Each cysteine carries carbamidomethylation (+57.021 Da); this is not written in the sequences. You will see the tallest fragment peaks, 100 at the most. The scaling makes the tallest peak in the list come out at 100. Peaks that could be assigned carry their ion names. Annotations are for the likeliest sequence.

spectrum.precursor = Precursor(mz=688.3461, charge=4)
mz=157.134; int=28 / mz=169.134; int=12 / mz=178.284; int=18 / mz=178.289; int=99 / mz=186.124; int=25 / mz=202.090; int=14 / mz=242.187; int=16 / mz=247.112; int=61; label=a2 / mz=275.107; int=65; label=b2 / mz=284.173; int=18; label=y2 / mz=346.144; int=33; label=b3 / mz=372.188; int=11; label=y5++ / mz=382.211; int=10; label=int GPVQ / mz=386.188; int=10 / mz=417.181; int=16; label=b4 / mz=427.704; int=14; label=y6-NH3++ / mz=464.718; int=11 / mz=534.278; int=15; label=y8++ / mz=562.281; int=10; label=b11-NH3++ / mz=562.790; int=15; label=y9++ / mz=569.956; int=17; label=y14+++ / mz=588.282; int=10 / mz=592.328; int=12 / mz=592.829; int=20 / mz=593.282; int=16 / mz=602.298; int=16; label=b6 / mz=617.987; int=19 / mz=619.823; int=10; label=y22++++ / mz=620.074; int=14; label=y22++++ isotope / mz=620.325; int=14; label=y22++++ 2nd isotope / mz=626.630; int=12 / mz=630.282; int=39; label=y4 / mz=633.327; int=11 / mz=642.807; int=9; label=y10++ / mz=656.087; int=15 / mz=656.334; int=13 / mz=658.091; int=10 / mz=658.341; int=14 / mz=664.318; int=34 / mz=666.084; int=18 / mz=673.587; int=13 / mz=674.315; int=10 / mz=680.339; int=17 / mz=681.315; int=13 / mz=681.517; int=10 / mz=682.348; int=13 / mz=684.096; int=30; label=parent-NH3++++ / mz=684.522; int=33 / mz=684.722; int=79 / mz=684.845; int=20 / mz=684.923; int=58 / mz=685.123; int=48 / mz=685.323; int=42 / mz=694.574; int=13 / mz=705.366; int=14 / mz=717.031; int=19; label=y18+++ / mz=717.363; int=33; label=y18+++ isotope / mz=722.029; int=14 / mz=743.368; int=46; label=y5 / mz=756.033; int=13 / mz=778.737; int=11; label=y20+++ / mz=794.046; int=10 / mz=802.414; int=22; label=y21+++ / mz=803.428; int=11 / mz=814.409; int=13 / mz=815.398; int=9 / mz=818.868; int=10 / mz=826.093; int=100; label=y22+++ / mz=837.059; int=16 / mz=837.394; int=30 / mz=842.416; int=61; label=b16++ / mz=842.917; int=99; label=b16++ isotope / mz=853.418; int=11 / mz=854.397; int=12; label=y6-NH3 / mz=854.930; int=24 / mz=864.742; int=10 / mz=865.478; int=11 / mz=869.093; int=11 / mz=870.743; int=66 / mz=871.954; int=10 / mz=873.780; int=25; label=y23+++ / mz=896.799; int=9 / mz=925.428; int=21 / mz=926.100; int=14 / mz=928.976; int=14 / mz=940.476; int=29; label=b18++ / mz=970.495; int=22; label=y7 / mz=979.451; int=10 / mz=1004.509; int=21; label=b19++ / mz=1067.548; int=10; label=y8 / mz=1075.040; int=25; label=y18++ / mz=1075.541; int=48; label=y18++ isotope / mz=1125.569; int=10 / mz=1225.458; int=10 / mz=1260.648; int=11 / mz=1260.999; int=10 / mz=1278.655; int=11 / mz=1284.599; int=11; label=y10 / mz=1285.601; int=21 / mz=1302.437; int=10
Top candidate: ME(me)AAGKPTDKPNLVCGPVQICWHK (0.90)
Error: +1.8 ppm
Matched intensity: 45%
Bond coverage: 14 of 23

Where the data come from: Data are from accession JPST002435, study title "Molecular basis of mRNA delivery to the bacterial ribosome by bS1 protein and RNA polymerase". Species: Escherichia coli. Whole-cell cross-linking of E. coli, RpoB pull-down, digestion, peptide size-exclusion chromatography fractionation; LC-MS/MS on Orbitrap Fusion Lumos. Conditions of this sample: fraction: peptide SEC fraction 8. The protease here was trypsin. Run on Orbitrap Fusion Lumos, fragmented with HCD.